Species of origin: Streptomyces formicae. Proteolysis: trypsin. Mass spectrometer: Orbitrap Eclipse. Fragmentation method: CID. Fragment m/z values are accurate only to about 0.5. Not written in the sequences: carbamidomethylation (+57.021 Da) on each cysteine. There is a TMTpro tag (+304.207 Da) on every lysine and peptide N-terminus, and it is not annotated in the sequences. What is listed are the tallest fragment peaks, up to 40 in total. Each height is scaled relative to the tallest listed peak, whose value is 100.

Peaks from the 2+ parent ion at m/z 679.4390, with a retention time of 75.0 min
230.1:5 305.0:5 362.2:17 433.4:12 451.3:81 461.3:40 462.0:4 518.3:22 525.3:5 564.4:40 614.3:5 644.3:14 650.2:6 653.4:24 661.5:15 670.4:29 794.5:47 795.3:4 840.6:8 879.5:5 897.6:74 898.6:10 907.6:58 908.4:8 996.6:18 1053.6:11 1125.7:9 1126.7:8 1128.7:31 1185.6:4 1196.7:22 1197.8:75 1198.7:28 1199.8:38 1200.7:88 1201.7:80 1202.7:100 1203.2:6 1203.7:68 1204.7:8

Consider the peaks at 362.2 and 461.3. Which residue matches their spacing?
The gap comes to 99.1. The residue that fits is valine (V), residue mass 99.1.

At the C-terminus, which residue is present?
K = lysine.

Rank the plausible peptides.
GVGYLLK - 99%

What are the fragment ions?
- b1, 362.2
- a2 or y1-H2O, 433.4
- y1, 451.3
- b2, 461.3
- b3, 518.3
- y2, 564.4
- a4, 653.4
- prec-H2O++, 670.4
- b5, 794.5
- y4, 840.6
- y5, 897.6
- y5 isotope, 898.6
- b6, 907.6
- b6 isotope, 908.4
- y6, 996.6